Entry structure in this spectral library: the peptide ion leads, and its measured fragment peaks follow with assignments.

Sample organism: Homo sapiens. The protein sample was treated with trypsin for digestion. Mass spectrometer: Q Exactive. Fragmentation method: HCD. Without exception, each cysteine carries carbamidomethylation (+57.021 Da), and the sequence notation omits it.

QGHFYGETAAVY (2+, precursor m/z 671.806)
[
101.071 [1082] [a1]
110.071 [2844] [imm. H]
120.080 [3791] [imm. F]
129.102 [1152]
136.075 [5595] [imm. Y]
143.117 [1461] [internal AV-CO]
165.054 [1681]
166.052 [9999]
171.112 [1025] [internal AV]
173.127 [2284]
175.090 [1261]
175.118 [1391]
182.080 [4035] [y1]
203.084 [2619]
219.148 [1413]
272.172 [1218]
281.149 [1883] [y2]
313.119 [4111]
323.145 [1483] [b3]
370.140 [2824]
442.684 [1254]
443.179 [1549]
451.690 [5927] [b8-H2O 2+]
453.185 [1385] [b4-NH3]
460.696 [2614] [b8 2+]
469.209 [2234]
487.206 [1926] [b9-H2O 2+]
630.353 [1152]
633.274 [1501] [b5]
819.335 [2291] [b7]
879.435 [1144]
885.344 [1367]
902.367 [1789] [b8-H2O]
914.466 [1462]
920.375 [1836] [b8]
973.414 [1800] [b9-H2O]
991.416 [2230] [b9]
1044.454 [1075] [b10-H2O]
1045.434 [1383] [b10-NH3]
1062.459 [3020] [b10]
]
Confidence: near certain, 99%

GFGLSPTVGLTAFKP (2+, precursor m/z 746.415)
[
110.071 [1277]
116.070 [898] [y1]
120.080 [5263] [imm. F]
129.102 [4016]
136.075 [1781]
141.102 [899]
143.117 [1494]
155.117 [1496]
159.091 [1069]
171.112 [1271]
173.128 [1083]
177.102 [3098] [a2]
179.048 [1350]
183.112 [1827]
200.139 [9999]
201.123 [1645]
205.097 [2890] [b2]
228.133 [4338]
244.164 [1407] [y2]
245.165 [958]
258.144 [1122] [internal GLS]
262.118 [5488] [b3]
266.124 [1229]
276.170 [1299]
326.168 [908]
347.207 [1204] [internal AFK]
349.148 [1103]
357.175 [1334]
434.238 [1144]
440.211 [1393]
447.196 [3059]
622.353 [988]
733.426 [921] [y7]
809.353 [1444]
915.533 [1149] [y9-H2O]
922.439 [2193]
1030.589 [2666] [y10]
1117.629 [1466] [y11]
1136.572 [1144]
1265.608 [1605]
]
Confidence: near certain, 99%

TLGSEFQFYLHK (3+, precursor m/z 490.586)
[
102.055 [1150] [imm. E]
110.071 [2364] [imm. H]
117.066 [348] [internal GS-CO]
120.081 [3701] [imm. F]
127.050 [933] [internal GS-H2O]
129.102 [406] [y1-H2O]
130.086 [489] [y1-NH3]
136.075 [787] [imm. Y]
142.122 [542]
143.117 [753]
145.060 [629] [internal GS]
147.112 [763] [y1]
156.076 [557]
165.102 [354]
187.144 [9999] [a2]
189.086 [366] [internal SE-CO]
197.128 [399] [b2-H2O]
199.071 [493] [internal SE-H2O]
199.180 [1378]
215.138 [935] [b2]
217.082 [442] [internal SE]
227.175 [1115]
231.112 [726]
249.122 [304]
251.150 [868] [internal LH]
256.092 [1814] [internal GSE-H2O]
265.154 [655]
266.160 [1522] [y2-H2O]
274.102 [727] [internal GSE]
276.133 [761] [internal FQ]
284.171 [2661] [y2]
397.255 [873] [y3]
414.211 [407] [internal YLH]
421.173 [295] [internal GSEF]
539.306 [386]
560.317 [1122] [y4]
707.385 [1815] [y5]
818.419 [1089] [y6-NH3]
835.443 [770] [y6]
982.511 [924] [y7]
]
Confidence: near certain, 99%